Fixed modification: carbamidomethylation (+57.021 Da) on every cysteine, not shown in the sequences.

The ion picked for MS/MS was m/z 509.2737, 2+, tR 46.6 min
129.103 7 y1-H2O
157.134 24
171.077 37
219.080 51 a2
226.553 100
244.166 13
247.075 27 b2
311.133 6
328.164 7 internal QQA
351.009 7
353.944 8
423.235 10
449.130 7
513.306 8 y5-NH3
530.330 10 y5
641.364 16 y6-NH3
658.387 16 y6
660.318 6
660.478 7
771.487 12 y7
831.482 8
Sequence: DMIQQAIAK
How sure: fairly confident, 90%
Lower-ranked matches: none found
Molecular formula: C43H76N12O14S
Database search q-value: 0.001
Protein: Elongation factor Ts (tsf, A0A7V4KC80)
Residues: 172-180
Order not fixed by the main ion series: D1-M2, Q5-K9

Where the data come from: Sample conditions: organism: Fervidobacterium sp; strain: DSM 21710; genome: CP126500. The peptides result from digestion with trypsin. Spectra were acquired on Orbitrap Exploris 480.